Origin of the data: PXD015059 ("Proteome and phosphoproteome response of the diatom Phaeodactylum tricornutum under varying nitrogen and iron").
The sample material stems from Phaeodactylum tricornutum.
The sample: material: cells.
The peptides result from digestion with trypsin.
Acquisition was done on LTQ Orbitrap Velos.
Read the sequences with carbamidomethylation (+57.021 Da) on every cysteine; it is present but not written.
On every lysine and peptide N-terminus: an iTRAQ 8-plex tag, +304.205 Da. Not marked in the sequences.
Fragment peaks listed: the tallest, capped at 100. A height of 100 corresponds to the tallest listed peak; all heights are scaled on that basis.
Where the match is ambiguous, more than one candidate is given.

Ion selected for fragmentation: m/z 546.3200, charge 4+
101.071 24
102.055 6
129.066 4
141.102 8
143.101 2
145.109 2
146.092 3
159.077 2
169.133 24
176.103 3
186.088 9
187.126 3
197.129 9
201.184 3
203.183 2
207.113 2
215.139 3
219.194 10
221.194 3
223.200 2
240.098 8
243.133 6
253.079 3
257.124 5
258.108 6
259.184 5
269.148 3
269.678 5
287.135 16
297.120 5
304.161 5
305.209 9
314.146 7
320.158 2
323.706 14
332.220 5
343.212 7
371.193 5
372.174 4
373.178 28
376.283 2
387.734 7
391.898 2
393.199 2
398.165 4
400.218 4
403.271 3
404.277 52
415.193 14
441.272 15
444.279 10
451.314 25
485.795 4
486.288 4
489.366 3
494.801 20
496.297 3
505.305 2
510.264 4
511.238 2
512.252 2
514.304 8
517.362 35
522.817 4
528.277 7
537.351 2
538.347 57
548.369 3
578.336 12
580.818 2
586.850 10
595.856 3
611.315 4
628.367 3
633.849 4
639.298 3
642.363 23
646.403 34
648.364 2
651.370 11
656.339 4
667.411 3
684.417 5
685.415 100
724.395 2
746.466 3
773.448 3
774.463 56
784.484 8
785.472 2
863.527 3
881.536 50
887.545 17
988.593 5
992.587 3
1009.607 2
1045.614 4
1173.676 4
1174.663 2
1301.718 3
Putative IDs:
#1 VLEQLTGQQPVFSK [0.99]
Modified residues: only the fixed ones; Error: -5.0 ppm; Bond coverage: 13 of 13; Protein's organism: Phaeodactylum tricornutum; Residues the ladder does not order: none
Fragment matches: {"imm(Q)": 101.07, "imm(E)": 102.06, "internal-TG": 159.08, "internal-PV-28": 169.13, "internal-GQ": 186.09, "internal-PV": 197.13, "internal-LT": 215.14, "internal-EQ-18": 240.10, "internal-LE": 243.13, "internal-QQ": 257.12, "internal-EQ": 258.11, "y2^2": 269.68, "internal-TGQ": 287.14, "cleaved tag": 305.21, "internal-GQQ": 314.15, "y3^2": 343.21, "internal-LEQ": 371.19, "a1": 376.28, "internal-QLTG": 400.22, "b1": 404.28, "internal-TGQQ": 415.19, "y5^2": 441.27, "y1": 451.31, "a2": 489.37, "y6-18^2": 496.30, "y6^2": 505.31, "b2": 517.36, "y2": 538.35, "b3": 646.40, "y9^2": 648.36, "y3-18": 667.41, "y3": 685.42, "a4": 746.47, "b4": 774.46, "y4": 784.48, "y5-18": 863.53, "y5": 881.54, "b5": 887.55, "b6": 988.59, "b7": 1045.61, "b8": 1173.68}